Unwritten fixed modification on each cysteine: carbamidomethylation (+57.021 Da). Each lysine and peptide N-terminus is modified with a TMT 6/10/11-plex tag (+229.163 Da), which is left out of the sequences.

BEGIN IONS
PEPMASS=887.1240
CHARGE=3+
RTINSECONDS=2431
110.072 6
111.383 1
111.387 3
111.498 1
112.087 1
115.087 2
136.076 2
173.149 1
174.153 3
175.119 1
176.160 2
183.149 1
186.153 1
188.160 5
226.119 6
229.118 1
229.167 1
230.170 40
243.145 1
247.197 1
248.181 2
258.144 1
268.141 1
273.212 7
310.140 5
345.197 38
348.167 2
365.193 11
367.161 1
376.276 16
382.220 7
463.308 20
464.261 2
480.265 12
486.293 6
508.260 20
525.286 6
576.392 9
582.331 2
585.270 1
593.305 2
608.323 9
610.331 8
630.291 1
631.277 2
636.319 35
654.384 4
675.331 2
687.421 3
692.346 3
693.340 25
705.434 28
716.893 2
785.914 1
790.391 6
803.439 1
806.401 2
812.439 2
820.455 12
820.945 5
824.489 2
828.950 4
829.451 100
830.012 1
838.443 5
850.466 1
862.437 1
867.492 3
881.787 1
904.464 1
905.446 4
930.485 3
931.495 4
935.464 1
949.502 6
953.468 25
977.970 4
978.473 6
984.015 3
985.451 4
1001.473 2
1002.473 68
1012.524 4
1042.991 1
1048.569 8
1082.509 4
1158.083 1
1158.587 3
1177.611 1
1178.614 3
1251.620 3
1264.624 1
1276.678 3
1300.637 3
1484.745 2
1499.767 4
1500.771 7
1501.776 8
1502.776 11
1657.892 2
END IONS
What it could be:
1. DYQGPPDPQRVEVEDEISK (confidence 99%)
Chemical formula: C110[13C]8H185N27[15N]2O40; Monoisotopic mass: 2658.3543 Da; Error: -1.5 ppm; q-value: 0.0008; Species: Mus musculus; Observed mass: 2658.350 Da
Annotated peaks: {"112.087": "imm(R-NH3)", "136.076": "imm(Y)", "226.119": "int(PQ)", "229.118": "int(VE)", "230.170": "whole tag", "310.140": "int(PPD)", "345.197": "b1", "367.161": "int(GPPD)", "376.276": "y1", "382.220": "int(PQR)", "463.308": "y2", "480.265": "a2", "508.260": "b2", "576.392": "y3", "608.323": "a3", "610.331": "int(PQRVE)", "636.319": "b3", "675.331": "b4-H2O", "687.421": "y4-H2O", "692.346": "b10++", "693.340": "b4", "705.434": "y4", "716.893": "y10++", "790.391": "b5", "803.439": "y5-NH3", "806.401": "b12++", "820.455": "y5", "829.451": "y12++", "931.495": "y6-H2O", "949.502": "y6", "977.970": "b15++", "978.473": "b15++ iso1", "984.015": "y15++", "985.451": "b7-NH3", "1002.473": "b7", "1012.524": "y16++", "1048.569": "y7", "1158.083": "y18++", "1158.587": "y18++ iso1", "1177.611": "y8", "1276.678": "y9", "1657.892": "y12"}

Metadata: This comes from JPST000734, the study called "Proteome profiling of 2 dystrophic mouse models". Sample origin: Mus musculus. Experimental condition: strain: C57BL/6 background; material: tibialis anterior muscle; health: mixed: healthy and Duchenne muscular dystrophy models; time: 80 weeks of age; multiplexed genotypes: wild type, mdx, mdx52 (3 mice each); fraction: IEF fraction 15. Digestion: trypsin. Instrument = Q Exactive; fragmentation = HCD.